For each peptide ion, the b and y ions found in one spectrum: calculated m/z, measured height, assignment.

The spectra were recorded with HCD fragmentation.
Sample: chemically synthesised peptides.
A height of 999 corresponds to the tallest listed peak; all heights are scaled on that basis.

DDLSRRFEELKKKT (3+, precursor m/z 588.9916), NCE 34
120.07 194 y1
231.06 75 b2
248.16 328 y2
344.15 30 b3
372.19 60 b6^2
376.26 45 y3
510.25 89 b8^2
574.77 149 b9^2
587.28 30 b5
631.31 60 b10^2
695.36 566 b11^2
759.41 999 b12^2
823.45 60 b13^2

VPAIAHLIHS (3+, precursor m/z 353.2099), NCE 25
106.05 47 y1
197.13 31 b2
243.11 203 y2
303.67 62 y5^2
339.19 109 y6^2
356.19 78 y3
395.73 172 y7^2
431.25 453 y8^2
469.28 125 y4
479.78 999 y9^2
606.34 125 y5
677.37 219 y6
790.46 125 y7
861.49 78 y8

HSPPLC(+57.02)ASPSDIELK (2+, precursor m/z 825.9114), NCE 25
147.11 20 y1
225.10 180 b2
260.20 40 y2
389.24 10 y3
502.32 30 y4
631.80 10 b12^2
665.34 20 y12^2
696.32 20 b13^2
713.87 999 y13^2
757.38 90 y14^2
801.44 20 y7
850.39 10 b8
888.47 10 y8
1119.54 20 y10
1149.50 20 b11
1262.58 10 b12
1329.67 30 y12
1391.63 40 b13
1426.72 200 y13
1504.71 20 b14
1513.76 20 y14

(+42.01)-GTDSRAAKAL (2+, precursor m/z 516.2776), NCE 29
132.10 130 y1
201.09 60 b2
203.14 270 y2
331.23 70 y3
358.72 280 y7^2
416.24 30 y8^2
450.73 999 b9^2
466.76 50 y9^2
559.25 60 b5
630.28 70 b6
701.32 500 b7
716.44 60 y7
829.42 539 b8
831.47 70 y8
900.45 60 b9

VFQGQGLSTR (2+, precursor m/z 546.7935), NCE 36
175.12 100 y1
247.14 140 b2
276.17 50 y2
363.20 250 y3
375.20 30 b3
476.28 60 y4
533.30 360 y5
661.36 150 y6
718.38 999 y7
846.44 669 y8
993.51 100 y9

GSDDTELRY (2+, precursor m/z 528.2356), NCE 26
145.06 420 b2
182.08 320 y1
260.09 160 b3
338.18 270 y2
341.18 60 y5^2
375.11 210 b4
451.27 370 y3
456.21 60 y7^2
476.16 170 b5
499.72 90 y8^2
580.31 599 y4
605.20 70 b6
681.36 719 y5
796.38 679 y6
874.39 290 b8
911.41 999 y7

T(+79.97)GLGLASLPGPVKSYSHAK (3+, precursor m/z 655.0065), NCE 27
147.11 30 y1
218.15 10 y2
239.04 20 b2
352.13 140 b3
409.15 70 b4
508.78 20 y9^2
522.23 30 b5
585.82 330 y11^2
605.30 20 y5
636.34 20 b13^2
642.36 80 y12^2
685.88 250 y13^2
692.34 40 y6
721.39 629 y14^2
777.94 200 y15^2
806.45 999 y16^2
820.43 20 y7
862.99 40 y17^2
891.50 130 y18^2
1016.55 10 y9
1073.57 20 y10
1170.63 140 y11

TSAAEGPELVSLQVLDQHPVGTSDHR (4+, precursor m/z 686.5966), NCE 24
175.12 20 y1
189.09 110 b2
260.12 60 b3
312.18 290 y2
331.16 80 b4
434.72 40 y8^2
454.56 30 y12^3
460.20 150 b5
487.58 30 y13^3
503.25 50 y9^2
517.23 40 b6
530.27 100 y14^3
567.28 100 y10^2
567.96 80 y15^3
596.97 60 y16^3
624.79 320 y11^2
629.99 70 y17^3
667.69 10 y18^3
672.31 40 y6
681.33 999 y12^2
730.87 789 y13^2
743.05 100 y20^3
743.32 220 b8
762.06 130 y21^3
794.89 819 y14^2
805.08 50 y22^3
828.75 70 y23^3
851.44 290 y15^2
852.43 170 y24^3
856.40 360 b9
868.43 150 y8
894.95 939 y16^2
938.48 20 b18^2
944.49 260 y17^2
955.47 180 b10
1001.03 50 y18^2
1005.49 20 y9
1042.51 90 b11
1114.08 20 y20^2
1133.54 20 y10
1142.59 20 y21^2
1155.59 20 b12
1283.65 50 b13